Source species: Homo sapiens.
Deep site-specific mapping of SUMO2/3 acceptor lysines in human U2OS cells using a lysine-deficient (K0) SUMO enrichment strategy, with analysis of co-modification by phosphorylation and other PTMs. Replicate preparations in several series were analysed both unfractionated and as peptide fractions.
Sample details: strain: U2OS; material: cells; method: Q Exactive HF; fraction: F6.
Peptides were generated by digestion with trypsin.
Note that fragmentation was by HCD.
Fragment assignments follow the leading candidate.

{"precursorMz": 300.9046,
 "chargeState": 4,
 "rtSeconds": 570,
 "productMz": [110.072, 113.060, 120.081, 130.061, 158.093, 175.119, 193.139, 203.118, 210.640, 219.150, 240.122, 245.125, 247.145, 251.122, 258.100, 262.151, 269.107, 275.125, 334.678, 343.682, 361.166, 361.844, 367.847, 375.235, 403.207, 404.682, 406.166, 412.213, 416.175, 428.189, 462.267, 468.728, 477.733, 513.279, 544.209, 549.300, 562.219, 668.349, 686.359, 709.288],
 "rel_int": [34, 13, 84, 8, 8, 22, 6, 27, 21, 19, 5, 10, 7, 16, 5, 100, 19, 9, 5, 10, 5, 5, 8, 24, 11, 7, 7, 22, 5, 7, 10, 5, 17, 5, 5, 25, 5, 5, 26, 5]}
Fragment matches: y1 (175.12) | y2 (262.15) | y3 (375.24) | y4 (462.27) | y5 (549.30) | y6 (686.36) | y6^2+ (343.68) | y7^2+ (412.21) | y8^2+ (477.73) | y9^3+ (367.85) | b2 (247.15) | y1-NH3 (158.09) | y2-NH3 (245.13) | y6-H2O (668.35) | y6-H2O^2+ (334.68) | y7-H2O^2+ (403.21) | y8-H2O^2+ (468.73) | b6-H2O^2+ (361.17) | b7-H2O^2+ (404.68) | a2 (219.15) | int. MH (269.11) | int. HH (275.13) | int. MHH (406.17) | int. FMH (416.18) | immonium H (110.07) | immonium F (120.08)
Ranking: {"VFMHHSSLSR": "99%"}
Modified residues: none
Chemical formula: C52H81N17O14S
Intensity explained: 79%
Backbone bonds with an ion: 9 of 9
Source protein: Zinc finger protein 564 (ZNF564, Q8TBZ8)
Protein positions: 111-120
Protein's organism: Homo sapiens
Neutral mass: 1199.589 Da